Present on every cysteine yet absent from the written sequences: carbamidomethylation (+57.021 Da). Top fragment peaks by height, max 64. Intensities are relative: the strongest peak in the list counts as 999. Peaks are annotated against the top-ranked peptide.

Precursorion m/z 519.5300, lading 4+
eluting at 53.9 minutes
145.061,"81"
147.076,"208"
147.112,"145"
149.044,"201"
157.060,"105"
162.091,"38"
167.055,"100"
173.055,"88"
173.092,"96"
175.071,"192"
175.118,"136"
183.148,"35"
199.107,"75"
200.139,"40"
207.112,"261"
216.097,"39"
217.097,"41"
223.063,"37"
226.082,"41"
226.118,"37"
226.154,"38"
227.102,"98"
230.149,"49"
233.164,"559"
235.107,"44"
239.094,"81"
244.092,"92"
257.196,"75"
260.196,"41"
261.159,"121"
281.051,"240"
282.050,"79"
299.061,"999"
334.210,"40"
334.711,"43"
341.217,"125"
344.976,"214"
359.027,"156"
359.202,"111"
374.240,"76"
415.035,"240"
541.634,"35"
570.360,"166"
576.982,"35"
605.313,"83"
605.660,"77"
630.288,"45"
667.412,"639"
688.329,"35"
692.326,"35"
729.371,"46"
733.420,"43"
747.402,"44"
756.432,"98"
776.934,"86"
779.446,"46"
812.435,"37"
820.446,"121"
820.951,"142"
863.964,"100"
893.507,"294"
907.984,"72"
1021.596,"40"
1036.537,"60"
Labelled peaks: 147.112: y1, 233.164: a2, 260.196: y2, 261.159: b2, 334.210: y6^2+, 334.711: y6^2+ 13C, 374.240: y3, 570.360: y5, 667.412: y6, 733.420: y13^2+, 776.934: y14^2+, 820.446: y15^2+, 820.951: y15^2+ 13C, 863.964: y16^2+, 893.507: y8, 1021.596: y9
Suggested sequence: LFSSSSNTTKKPEPPVNLK isolated at M+1 (weak); alternatively LFSSSSN[Deamidated]TTKKPEPPVNLK (very weak)
The extra dalton could be deamidation or an isotope peak.
From protein: C-Jun-amino-terminal kinase-interacting protein 4 (SPAG9, O60271) | Protein positions: 559-577 | Species: Homo sapiens | Neutral mass: 2074.091 Da (M+1 peak)

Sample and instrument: The sample was sourced from Homo sapiens. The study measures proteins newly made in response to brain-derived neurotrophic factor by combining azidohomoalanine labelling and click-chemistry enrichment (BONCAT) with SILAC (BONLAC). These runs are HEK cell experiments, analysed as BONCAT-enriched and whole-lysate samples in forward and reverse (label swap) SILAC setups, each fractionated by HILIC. Recorded for this sample: material: cultured cells; fraction: HILIC fraction 13. The enzyme used for digestion was trypsin. Precursors were fragmented using HCD.